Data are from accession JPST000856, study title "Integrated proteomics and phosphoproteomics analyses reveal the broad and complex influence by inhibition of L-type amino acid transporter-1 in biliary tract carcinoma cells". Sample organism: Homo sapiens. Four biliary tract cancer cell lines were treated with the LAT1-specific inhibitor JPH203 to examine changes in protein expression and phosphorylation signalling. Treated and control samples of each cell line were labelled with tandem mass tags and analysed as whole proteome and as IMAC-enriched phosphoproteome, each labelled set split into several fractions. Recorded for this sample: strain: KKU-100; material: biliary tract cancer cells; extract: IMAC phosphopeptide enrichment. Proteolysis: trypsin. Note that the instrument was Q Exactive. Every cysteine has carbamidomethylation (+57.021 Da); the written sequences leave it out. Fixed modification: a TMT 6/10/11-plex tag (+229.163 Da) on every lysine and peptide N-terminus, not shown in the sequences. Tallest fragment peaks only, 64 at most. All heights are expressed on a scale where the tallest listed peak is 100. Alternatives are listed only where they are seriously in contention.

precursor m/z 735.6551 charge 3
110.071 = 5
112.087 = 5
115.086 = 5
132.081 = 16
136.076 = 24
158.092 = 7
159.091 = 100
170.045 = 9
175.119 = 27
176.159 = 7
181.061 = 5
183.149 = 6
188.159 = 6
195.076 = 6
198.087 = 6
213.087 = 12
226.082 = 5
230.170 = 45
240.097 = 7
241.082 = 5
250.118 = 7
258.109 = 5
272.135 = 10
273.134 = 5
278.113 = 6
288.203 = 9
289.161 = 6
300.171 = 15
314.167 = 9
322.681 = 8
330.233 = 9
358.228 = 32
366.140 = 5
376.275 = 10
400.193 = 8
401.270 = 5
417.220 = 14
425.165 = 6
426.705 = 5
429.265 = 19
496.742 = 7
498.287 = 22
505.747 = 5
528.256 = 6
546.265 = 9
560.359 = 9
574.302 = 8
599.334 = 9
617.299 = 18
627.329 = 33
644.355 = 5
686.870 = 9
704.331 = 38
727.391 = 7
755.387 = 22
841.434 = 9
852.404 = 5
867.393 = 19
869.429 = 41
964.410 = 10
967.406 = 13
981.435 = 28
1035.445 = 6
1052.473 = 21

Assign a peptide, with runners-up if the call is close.
1. QAS[+79.9663]EQNWANYSAEQNR, probability 99%

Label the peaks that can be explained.
- 175.119: y1
- 289.161: y2
- 417.220: y3
- 546.265: y4
- 617.299: y5
- 704.331: y6
- 867.393: y7
- 981.435: y8
- 1052.473: y9
- 358.228: b1
- 429.265: b2
- 967.406: b6
- 158.092: y1-17
- 272.135: y2-17
- 400.193: y3-17
- 528.256: y4-18
- 964.410: y8-17
- 1035.445: y9-17
- 498.287: b3-98
- 627.329: b4-98
- 755.387: b5-98
- 869.429: b6-98
- 330.233: a1
- 401.270: a2
- 240.097: EQ-18 internal
- 250.118: NY-28 internal
- 258.109: EQ internal
- 278.113: NY internal
- 112.087: R-17 immonium
- 136.076: Y immonium
- 159.091: W immonium
- 230.170: tag ion

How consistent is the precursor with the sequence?
theoretical_mz=735.6568; error=-2.4 ppm.

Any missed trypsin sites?
Count: 0.